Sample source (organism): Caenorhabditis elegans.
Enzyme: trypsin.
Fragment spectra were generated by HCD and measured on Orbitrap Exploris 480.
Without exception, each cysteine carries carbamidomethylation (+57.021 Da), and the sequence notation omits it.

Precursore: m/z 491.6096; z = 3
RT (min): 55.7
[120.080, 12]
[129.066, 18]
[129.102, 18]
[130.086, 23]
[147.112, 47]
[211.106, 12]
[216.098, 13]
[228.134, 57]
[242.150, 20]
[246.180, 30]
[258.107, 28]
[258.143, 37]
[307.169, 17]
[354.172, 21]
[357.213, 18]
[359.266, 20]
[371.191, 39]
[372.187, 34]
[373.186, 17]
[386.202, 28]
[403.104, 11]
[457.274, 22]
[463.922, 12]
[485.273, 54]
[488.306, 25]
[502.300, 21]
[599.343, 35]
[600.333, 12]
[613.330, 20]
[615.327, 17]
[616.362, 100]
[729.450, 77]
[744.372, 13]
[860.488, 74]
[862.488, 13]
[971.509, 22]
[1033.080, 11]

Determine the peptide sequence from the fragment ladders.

The precursor's neutral mass is 1471.807 Da, given m/z 491.6096 and charge 3+.

Reading the y ions from the C-terminus, with water plus a proton (19.018) as the start:
y1 147.112: +128.094 = K
y2 246.180: +99.068 = V
y3 359.266: +113.086 = L/I
y4 488.306: +129.040 = E
y5 616.362: +128.056 = Q
y6 729.450: +113.088 = L/I
y7 860.488: +131.038 = M
Difference between MH+ and the last y ion: 612.33 = a gap that this step does not resolve

b ions read from the N-terminal end; the starting point is a proton (1.007):
b2 228.134: +227.127 = tentatively A + R, or L/I + N, or Q + V, order unknown
b4 372.187: +144.053 = tentatively G + S, order unknown
b5 485.273: +113.086 = L/I
b6 613.330: +128.057 = Q
b7 744.372: +131.042 = M

Putting the steps together: [gap 227.127][gap 144.053]LQMLQELVK. This is not a full sequence. Any L could be I.

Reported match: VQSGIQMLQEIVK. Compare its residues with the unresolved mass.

Gap 227.127 -> VQ (227.127)
Gap 144.053 -> SG (144.053)
Calculated mass 1471.807 Da; observed 1471.807 Da.

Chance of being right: 99%
Assignments:
| m/z | ion |
|---|---|
| 147.112 | y1 |
| 246.180 | y2 |
| 359.266 | y3 |
| 488.306 | y4 |
| 616.362 | y5 |
| 729.450 | y6 |
| 860.488 | y7 |
| 228.134 | b2 |
| 372.187 | b4 |
| 485.273 | b5 |
| 613.330 | b6 |
| 744.372 | b7 |
| 129.102 | y1-H2O |
| 130.086 | y1-NH3 |
| 599.343 | y5-NH3 |
| 971.509 | y8-NH3 |
| 211.106 | b2-NH3 |
| 354.172 | b4-H2O |
| 457.274 | a5 |
| 216.098 | int QS |
| 242.150 | int IQ |
| 258.107 | int QE |
| 258.143 | int SGI |
| 371.191 | int LQE |
| 386.202 | int QSGI |